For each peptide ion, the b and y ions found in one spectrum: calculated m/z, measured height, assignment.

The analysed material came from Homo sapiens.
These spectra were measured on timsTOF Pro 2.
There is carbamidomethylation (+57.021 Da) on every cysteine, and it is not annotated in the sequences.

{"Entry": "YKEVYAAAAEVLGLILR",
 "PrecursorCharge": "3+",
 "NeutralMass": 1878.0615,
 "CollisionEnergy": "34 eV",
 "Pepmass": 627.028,
 "MZ": [401.287,413.211,484.248,514.371,548.769,571.393,684.477,754.377,783.545,825.414,896.451,912.588,967.488,983.625,1096.531,1195.599,1196.736],
 "int": [37,6,45,36,14,100,23,12,26,23,8,30,12,6,7,16,7],
 "annotation": ["y3+","b7++","b9++","y4+","b10++","y5+","y6+","b6+","y7+","b7+","b8+","y8+","b9+","y9+","b10+","b11+","y12+"]}

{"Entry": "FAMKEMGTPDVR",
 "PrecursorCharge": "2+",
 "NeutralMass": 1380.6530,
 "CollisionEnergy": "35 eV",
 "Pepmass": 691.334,
 "MZ": [219.113,274.187,350.153,389.214,478.248,486.267,587.315,607.291,644.336,738.331,775.377,896.400,904.419,1032.514,1108.480,1163.555,1207.549],
 "int": [46,79,100,24,29,56,16,31,66,42,57,26,72,28,26,27,28],
 "annotation": ["b2+","y2+","b3+","y3+","b4+","y4+","y5+","b5+","y6+","b6+","y7+","b8+","y8+","y9+","b10+","y10+","b11+"]}

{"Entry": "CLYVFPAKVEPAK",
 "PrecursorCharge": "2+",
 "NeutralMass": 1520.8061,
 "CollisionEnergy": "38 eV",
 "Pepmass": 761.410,
 "MZ": [274.122,315.203,437.185,444.245,536.254,543.314,671.409,742.446,839.499,986.567,1078.575,1085.635,1207.618,1248.699],
 "int": [40,25,100,31,32,48,25,33,58,31,13,52,45,54],
 "annotation": ["b2+","y3+","b3+","y4+","b4+","y5+","y6+","y7+","y8+","y9+","b9+","y10+","b10+","y11+"]}